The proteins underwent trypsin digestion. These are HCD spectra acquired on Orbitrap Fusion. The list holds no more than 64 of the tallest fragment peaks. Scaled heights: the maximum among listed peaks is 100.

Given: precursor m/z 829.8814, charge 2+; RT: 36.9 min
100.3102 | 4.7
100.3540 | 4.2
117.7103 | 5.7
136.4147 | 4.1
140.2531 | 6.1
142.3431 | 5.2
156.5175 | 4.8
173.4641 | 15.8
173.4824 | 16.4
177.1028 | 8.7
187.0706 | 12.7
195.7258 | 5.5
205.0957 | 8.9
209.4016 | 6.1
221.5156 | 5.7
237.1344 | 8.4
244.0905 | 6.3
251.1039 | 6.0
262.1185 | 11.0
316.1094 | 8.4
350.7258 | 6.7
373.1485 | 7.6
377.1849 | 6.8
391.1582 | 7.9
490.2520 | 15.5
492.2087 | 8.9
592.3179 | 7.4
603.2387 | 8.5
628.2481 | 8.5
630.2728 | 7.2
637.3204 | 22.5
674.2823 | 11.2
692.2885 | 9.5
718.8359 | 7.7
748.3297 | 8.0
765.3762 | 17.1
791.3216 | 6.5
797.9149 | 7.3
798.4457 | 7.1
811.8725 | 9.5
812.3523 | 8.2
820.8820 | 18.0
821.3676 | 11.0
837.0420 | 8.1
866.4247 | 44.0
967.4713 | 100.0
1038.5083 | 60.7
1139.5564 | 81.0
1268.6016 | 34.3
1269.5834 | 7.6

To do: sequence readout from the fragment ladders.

Precursor (2+) at m/z 829.8814: neutral mass 1657.748 Da.

y series, C-terminal residue first, counted from water plus a proton (19.018):
y? 490.2520: +471.2342 = residues left unassigned
y? 637.3204: +147.0684 = F
y? 765.3762: +128.0558 = Q
y? 866.4247: +101.0485 = T
y? 967.4713: +101.0466 = T
y? 1038.5083: +71.0370 = A
y? 1139.5564: +101.0481 = T
y? 1268.6016: +129.0452 = E
Mass difference, last y ion to MH+: 390.15 = residues left unassigned

b series read N-terminus first; origin at a proton (1.007):
b2 205.0957: +204.0884 = maybe F + G; order not shown
b3 262.1185: +57.0228 = G
b4 391.1582: +129.0397 = E
b? 692.2885: +301.1303 = residues left unassigned

Partial sequence: [gap 204.0884]GEETATTQF[gap 471.2342].

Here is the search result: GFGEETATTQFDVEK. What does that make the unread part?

204.0884: GF, 204.090 by calculation
471.2342: DVEK, 471.233 by calculation
Calculated mass 1657.747 Da; observed 1657.748 Da.

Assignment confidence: firm, 99%
Interpreted peaks: y4 = 490.2520; y5 = 637.3204; y6 = 765.3762; y7 = 866.4247; y8 = 967.4713; y9 = 1038.5083; y10 = 1139.5564; y11 = 1268.6016; b2 = 205.0957; b3 = 262.1185; b4 = 391.1582; b7 = 692.2885; y13-18^2+ = 718.8359; b4-18 = 373.1485; b6-18 = 603.2387; b7-18 = 674.2823; a2 = 177.1028; prec-18^2+ = 820.8820; prec-17^2+ = 821.3676; internal-GE = 187.0706; internal-TQFD = 492.2087